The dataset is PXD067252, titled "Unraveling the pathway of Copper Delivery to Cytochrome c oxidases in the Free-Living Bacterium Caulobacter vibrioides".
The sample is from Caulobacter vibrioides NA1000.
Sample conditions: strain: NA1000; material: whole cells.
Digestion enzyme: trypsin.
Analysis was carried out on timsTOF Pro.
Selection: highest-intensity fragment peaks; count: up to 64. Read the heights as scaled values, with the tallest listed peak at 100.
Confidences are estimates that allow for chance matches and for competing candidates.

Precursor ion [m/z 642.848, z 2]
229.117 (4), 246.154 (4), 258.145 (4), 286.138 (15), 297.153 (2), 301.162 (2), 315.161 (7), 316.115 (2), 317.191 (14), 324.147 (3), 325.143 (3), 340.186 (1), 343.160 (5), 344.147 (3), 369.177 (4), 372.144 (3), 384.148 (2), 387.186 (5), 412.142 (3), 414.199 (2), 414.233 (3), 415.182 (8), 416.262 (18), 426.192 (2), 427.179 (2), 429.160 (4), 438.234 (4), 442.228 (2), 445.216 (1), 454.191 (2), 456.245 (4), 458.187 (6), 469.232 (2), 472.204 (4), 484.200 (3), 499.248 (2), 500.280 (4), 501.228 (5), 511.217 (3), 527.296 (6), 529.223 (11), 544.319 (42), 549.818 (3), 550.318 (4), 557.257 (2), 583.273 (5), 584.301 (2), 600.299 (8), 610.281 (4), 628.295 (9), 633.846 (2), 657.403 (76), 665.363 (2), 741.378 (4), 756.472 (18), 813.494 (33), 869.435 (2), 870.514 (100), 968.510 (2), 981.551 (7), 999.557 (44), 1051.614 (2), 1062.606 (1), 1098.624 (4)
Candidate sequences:
  ADVEGGVIQVAAR (high, 99%)
Formula: C54H93N17O19
Calculated mass: 1283.6834 Da
Matched intensity: 85%
Source protein: Multidrug resistance efflux pump (CCNA_02174, A0A0H3CA08)
Residues: 58-70
Organism: Caulobacter vibrioides
Ion assignments: 870.514 -> y9+ | 657.403 -> y6+ | 999.557 -> y10+ | 544.319 -> y5+ | 813.494 -> y8+ | 416.262 -> y4+ | 756.472 -> y7+ | 286.138 -> b3+ | 317.191 -> y3+ | 529.223 -> b6+ | 628.295 -> b7+ | 415.182 -> b4+ | 600.299 -> a7+ | 981.551 -> y10-H2O+ | 527.296 -> y5-NH3+ | 387.186 -> a4+ | 343.160 -> internal VEGG | 501.228 -> a6+ | 229.117 -> internal VE | 246.154 -> y2+ | 1098.624 -> y11+ | 500.280 -> y10++ | 610.281 -> b7-H2O+ | 258.145 -> a3+ | 741.378 -> b8+ | 550.318 -> y11++ isotope | 472.204 -> b5+ | 511.217 -> b6-H2O+ | 344.147 -> internal DVE | 549.818 -> y11++ | 454.191 -> b5-H2O+ | 869.435 -> b9+ | 633.846 -> precursor-H2O++ | 968.510 -> b10+